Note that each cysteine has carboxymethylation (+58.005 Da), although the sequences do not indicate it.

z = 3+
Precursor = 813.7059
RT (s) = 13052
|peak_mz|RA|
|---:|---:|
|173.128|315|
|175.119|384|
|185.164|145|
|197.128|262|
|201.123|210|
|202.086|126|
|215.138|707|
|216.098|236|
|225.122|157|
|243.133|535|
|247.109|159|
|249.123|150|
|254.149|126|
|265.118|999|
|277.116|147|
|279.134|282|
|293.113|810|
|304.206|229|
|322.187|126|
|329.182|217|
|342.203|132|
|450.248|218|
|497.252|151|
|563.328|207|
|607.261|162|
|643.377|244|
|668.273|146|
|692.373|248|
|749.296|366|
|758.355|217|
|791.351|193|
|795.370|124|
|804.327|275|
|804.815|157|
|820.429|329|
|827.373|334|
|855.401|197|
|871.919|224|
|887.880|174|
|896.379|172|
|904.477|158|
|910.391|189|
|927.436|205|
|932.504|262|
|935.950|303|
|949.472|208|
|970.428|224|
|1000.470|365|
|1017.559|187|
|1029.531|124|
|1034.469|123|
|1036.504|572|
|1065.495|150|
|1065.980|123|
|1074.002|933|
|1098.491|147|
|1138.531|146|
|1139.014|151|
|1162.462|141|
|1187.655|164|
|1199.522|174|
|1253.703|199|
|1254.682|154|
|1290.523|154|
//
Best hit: YEFEQNLSEQLSEQELQFR with a sodium ion in place of a proton (+21.982 Da) (unlocalised)
Confidence in the match: 90%
Also possible: none found
Assignments: 175.119 -> y1+ +R, 322.187 -> y2+ +F, 450.248 -> y3+ +Q, 563.328 -> y4+ +L, 692.373 -> y5+ +E, 820.429 -> y6+ +Q, 949.472 -> y7+ +E, 1036.504 -> y8+ +S, 758.355 -> y12++, 871.919 -> y14++ +NL, 935.950 -> y15++ +Q, 1000.470 -> y16++ +E, 1074.002 -> y17++ +F, 1138.531 -> y18++ +E, 293.113 -> b2+ +YE, 1162.462 -> b9+, 1290.523 -> b10+ +Q, 927.436 -> y15-NH3++, 1065.495 -> y17-NH3++, 265.118 -> a2+, 173.128 -> internal LS-CO, 201.123 -> internal LS, 215.138 -> internal EL-CO, 225.122 -> internal EL-H2O, 243.133 -> internal EL, 249.123 -> internal EF-CO, 277.116 -> internal EF, 329.182 -> internal QLS

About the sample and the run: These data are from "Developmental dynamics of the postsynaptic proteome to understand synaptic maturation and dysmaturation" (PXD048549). Species listed for the study: Callithrix jacchus and Mus musculus. Experimental condition: health: normal; time: adult; extract: postsynaptic density fraction. Digested with trypsin. Mass spectrometer Q Exactive HF-X, fragmentation HCD.